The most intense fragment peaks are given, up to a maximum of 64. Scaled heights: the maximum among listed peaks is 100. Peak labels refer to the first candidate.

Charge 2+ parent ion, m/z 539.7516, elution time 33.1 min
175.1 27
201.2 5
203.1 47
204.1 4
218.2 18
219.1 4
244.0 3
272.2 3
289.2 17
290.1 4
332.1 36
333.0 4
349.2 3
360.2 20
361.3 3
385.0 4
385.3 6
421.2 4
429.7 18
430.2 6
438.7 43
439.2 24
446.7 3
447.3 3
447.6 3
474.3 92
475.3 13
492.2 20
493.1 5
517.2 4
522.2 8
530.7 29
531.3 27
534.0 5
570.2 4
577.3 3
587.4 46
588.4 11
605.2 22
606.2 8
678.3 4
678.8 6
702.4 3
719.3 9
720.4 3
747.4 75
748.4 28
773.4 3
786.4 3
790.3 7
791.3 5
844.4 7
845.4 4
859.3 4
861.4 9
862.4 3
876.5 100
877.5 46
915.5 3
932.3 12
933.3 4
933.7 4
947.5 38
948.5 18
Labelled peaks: 175.1 = a2; 201.2 = y2-17; 203.1 = b2; 218.2 = y2; 272.2 = y3-17; 289.2 = y3; 332.1 = b3; 360.2 = y4; 361.3 = y4 13C; 429.7 = y8-18^2; 438.7 = y8^2; 474.3 = y5; 475.3 = y5 13C; 492.2 = b4; 493.1 = b4 13C; 530.7 = parent-18^2; 577.3 = a5; 587.4 = y6; 588.4 = y6 13C; 605.2 = b5; 606.2 = b5 13C; 702.4 = b6-17; 719.3 = b6; 720.4 = b6 13C; 747.4 = y7; 748.4 = y7 13C; 773.4 = b7-17; 790.3 = b7; 844.4 = b8-17; 845.4 = b8-17 13C; 861.4 = b8; 862.4 = b8 13C; 876.5 = y8; 877.5 = y8 13C; 932.3 = b9; 933.3 = b9 13C; 947.5 = y9; 948.5 = y9 13C
Best candidate: MAEC(+57.02)LNAAAK
Confidence in the match: high, 99%
Modifications: carbamidomethylation on C4; Chemical formula: C43H75N13O15S2; Precursor mass error: -5.6 ppm; Share of listed intensity explained: 85%; Neutral mass: 1077.489 Da

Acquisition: The specimen is from Prymnesium parvum. Sample details: strain: 12B1; material: lyophilized cell pellet; extract: tryptic peptides (urea/SDS lysate). Proteins were cut into peptides with trypsin. How were the spectra acquired? On Orbitrap Fusion, using CID. Expect fragment mass errors of up to 0.5 m/z.